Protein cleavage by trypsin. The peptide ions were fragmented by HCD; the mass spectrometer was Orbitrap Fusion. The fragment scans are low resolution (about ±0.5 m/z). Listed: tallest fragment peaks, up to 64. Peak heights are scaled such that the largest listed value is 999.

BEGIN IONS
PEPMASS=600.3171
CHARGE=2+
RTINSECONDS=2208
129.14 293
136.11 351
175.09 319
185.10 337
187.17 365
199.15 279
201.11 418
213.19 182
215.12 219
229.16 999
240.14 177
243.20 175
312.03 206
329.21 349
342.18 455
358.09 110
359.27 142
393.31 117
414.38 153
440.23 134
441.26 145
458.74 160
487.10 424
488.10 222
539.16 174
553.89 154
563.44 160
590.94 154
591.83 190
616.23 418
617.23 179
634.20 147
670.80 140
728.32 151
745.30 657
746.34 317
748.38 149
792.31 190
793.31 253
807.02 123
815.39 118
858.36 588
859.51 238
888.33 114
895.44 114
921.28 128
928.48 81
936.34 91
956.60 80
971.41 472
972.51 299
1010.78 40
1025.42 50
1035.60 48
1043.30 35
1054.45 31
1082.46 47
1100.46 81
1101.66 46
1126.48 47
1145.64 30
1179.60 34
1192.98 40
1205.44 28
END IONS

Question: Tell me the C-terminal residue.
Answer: Arginine, written R.

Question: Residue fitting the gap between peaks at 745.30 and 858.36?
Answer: Here the gap is 113.06, a match for leucine or isoleucine (L/I) with its residue mass of 113.08.

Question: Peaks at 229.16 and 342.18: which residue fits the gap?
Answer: That is a gap of 113.02, so it matches leucine or isoleucine (L/I) (residue mass 113.08).

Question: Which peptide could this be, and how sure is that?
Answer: VELLEEGTPGR
Confidence: high, 99%

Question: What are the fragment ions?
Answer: [(175.09, "y1"), (201.11, "a2"), (215.12, "y2-NH3"), (229.16, "b2"), (312.03, "y3-NH3"), (329.21, "y3"), (342.18, "b3"), (487.10, "y5"), (616.23, "y6"), (617.23, "y6 isotope"), (728.32, "y7-NH3"), (745.30, "y7"), (746.34, "y7 isotope"), (858.36, "y8"), (859.51, "y8 isotope"), (971.41, "y9"), (972.51, "y9 isotope"), (1025.42, "b10"), (1082.46, "y10-H2O"), (1100.46, "y10")]

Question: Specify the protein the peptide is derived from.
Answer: Thioredoxin reductase 3 (txnrd3.L, A0A8J0PYE6), residues 355 to 365; it is shared, with other genes numbering 1.

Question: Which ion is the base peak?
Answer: m/z 229.16 corresponds to b2, i.e. the first 2 residues (VE), charge 1+.

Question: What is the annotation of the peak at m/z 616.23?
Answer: Identity of m/z 616.23: y6 - the last 6 residues (EGTPGR), charge 1+.